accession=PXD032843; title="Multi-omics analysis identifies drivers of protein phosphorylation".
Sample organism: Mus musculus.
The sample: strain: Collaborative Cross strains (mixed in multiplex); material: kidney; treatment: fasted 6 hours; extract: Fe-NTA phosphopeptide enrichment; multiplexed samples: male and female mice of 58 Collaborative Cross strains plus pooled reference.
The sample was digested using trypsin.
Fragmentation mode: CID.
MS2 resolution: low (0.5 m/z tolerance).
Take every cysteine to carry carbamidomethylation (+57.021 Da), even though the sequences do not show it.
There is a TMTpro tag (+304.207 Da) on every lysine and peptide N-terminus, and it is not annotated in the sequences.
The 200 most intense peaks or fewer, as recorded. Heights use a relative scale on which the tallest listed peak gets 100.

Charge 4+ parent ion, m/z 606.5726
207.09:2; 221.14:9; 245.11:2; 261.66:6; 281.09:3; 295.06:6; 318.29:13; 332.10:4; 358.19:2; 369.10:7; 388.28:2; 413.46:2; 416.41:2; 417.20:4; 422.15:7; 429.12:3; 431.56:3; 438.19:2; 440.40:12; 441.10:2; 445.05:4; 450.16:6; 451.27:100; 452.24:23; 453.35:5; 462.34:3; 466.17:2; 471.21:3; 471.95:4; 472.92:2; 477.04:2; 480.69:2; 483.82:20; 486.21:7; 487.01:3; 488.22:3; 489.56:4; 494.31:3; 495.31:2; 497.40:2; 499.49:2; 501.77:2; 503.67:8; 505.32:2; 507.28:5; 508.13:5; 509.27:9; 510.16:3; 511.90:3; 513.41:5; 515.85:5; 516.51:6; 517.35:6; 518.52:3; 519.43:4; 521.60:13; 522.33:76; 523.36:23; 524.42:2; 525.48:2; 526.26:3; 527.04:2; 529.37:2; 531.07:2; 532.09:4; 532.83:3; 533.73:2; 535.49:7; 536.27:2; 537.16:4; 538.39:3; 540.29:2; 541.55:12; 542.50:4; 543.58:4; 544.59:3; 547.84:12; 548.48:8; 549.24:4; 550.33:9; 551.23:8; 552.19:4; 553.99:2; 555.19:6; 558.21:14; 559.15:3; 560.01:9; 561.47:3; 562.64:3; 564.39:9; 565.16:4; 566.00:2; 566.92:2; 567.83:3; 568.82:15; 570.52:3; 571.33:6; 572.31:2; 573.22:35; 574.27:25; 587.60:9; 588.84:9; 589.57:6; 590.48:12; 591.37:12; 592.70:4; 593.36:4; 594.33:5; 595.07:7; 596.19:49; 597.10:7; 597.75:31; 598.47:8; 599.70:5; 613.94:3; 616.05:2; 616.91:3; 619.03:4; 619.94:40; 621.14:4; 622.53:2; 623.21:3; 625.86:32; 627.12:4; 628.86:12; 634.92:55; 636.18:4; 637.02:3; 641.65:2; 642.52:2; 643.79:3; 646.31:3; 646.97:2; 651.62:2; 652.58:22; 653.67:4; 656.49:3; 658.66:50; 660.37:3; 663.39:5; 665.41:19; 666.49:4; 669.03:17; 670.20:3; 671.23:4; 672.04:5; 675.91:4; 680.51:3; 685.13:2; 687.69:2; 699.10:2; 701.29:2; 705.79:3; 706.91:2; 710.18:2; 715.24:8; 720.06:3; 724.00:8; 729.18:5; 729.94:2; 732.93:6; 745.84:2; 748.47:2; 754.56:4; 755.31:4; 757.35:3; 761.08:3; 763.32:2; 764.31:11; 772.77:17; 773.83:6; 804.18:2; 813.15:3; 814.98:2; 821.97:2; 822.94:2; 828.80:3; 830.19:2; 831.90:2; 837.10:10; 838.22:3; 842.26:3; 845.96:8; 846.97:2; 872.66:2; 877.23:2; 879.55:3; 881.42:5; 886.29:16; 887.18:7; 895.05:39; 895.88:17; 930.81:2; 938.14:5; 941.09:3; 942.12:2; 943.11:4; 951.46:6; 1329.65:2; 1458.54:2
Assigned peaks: 451.27 -> y1 +K; 522.33 -> y2 +A; 318.29 -> y3++ +L; 879.55 -> y5 +PF; 440.40 -> y5++; 483.82 -> y6++ +S; 547.84 -> y7++ +Q; 669.03 -> y9++ +EL; 507.28 -> b2 +TT; 594.33 -> b3 +S; 1329.65 -> b9; 665.41 -> b9++; 895.05 -> b13++; 663.39 -> b4-H3PO4; 560.01 -> b8-H3PO4++; 724.00 -> b11-H3PO4++ or y10-H2O++; 772.77 -> b11++ or b12-H3PO4++; 452.24 -> y1 isotope; 523.36 -> y2 isotope
Peptide: TTSS[Phospho]PTQELQSPFLAK 90% or TTS[Phospho]SPTQELQSPFLAK 5%
Chemical formula: C92[13C]14H174N21[15N]4O36P; Calculated monoisotopic mass: 2422.2642 Da; Error: -1.2 ppm; Matched intensity: 28%; Backbone bonds with an ion: 9 of 15; Measured neutral mass: 2422.261 Da